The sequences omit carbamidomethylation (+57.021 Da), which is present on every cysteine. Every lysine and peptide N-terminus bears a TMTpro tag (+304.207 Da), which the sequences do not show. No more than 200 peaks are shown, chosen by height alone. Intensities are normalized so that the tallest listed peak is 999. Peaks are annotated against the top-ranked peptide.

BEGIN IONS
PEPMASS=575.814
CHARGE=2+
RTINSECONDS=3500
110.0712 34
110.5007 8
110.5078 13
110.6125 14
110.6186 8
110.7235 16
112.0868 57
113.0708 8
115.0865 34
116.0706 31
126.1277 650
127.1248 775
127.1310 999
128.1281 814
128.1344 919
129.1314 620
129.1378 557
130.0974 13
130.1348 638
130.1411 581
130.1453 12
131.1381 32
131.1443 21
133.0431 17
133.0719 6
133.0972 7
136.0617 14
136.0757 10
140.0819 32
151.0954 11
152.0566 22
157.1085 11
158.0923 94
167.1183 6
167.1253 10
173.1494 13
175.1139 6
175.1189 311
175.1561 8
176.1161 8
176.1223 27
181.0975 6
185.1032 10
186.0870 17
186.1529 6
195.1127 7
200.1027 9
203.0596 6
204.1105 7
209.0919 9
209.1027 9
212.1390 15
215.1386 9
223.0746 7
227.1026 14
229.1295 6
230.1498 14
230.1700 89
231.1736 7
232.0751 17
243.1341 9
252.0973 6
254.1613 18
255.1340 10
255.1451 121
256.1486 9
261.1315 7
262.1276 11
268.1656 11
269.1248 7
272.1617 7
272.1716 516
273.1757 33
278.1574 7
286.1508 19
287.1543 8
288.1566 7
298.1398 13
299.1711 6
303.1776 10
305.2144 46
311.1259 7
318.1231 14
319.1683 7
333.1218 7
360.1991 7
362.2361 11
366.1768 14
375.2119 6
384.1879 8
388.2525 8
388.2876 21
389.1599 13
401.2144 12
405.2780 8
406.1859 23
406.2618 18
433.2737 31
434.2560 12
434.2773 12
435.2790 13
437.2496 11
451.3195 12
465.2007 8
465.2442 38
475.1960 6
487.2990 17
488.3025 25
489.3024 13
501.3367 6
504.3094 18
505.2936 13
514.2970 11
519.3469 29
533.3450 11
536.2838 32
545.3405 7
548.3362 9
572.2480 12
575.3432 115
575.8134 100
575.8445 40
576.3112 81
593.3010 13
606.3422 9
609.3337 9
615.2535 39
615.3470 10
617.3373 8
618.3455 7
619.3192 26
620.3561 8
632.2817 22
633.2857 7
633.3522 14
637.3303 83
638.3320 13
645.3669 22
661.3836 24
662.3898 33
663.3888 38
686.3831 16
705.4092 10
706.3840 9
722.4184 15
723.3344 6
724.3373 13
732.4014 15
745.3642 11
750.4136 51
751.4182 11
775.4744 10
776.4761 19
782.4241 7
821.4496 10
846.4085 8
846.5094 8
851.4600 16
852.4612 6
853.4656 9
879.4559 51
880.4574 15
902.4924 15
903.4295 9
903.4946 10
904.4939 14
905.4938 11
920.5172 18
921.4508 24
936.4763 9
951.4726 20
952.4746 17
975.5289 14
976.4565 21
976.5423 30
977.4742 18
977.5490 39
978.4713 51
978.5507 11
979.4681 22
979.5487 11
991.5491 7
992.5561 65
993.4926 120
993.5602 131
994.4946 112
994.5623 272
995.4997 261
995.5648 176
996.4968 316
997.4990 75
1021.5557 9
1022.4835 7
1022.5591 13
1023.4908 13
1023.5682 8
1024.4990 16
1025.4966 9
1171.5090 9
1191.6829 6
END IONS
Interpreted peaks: immonium R-NH3 (112.09) | tag reporter (126.13) | tag reporter (127.12) | tag reporter (127.13) | tag reporter (128.13) | tag reporter (128.13) | tag reporter (129.13) | tag reporter (129.14) | tag reporter (130.13) | tag reporter (130.14) | tag reporter (130.15) | tag reporter (131.14) | tag reporter (131.14) | immonium C(cam) (133.04) | y1-H2O (157.11) | y1-NH3 (158.09) | y1 (175.12) | y1 13C (176.12) | y2-H2O (254.16) | y2-NH3 (255.15) | y2-NH3 13C (256.15) | y2 (272.17) | y2 13C (273.18) | y5-H2O 2+ (299.17) | tag ion (305.21) | y3-NH3 (384.19) | y3 (401.21) | a1 (437.25) | b1 (465.24) | y4 (514.30) | b2 (536.28) | prec 2+ (575.81) | prec 2+ 13C (576.31) | a3 (609.33) | y5 (615.35) | b3-H2O (619.32) | b3 (637.33) | b3 13C (638.33) | y6 (686.38) | a4 (722.42) | b4-H2O (732.40) | b4 (750.41) | b4 13C (751.42) | a5 (851.46) | a5 13C (852.46) | b5 (879.46) | b5 13C (880.46)
Possible sequences: {"CATLEPR": "secure, 99%"}
Theoretical neutral mass: 1149.6137 Da; Intensity explained: 70%; Backbone bonds with an ion: 6 of 6; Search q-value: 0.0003; Protein: Protein unc-45 homolog B (UNC45B, Q8IWX7); Neutral mass: 1149.613 Da; Residues whose order the peaks leave open: none

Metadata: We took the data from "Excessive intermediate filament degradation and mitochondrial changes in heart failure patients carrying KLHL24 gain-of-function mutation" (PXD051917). The sample analysed here came from Homo sapiens. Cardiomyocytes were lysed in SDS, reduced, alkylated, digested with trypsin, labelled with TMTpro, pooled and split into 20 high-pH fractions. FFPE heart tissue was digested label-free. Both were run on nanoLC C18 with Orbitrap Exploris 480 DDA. The enzyme used for digestion was trypsin. Instrument: Orbitrap Exploris 480; fragmentation: HCD.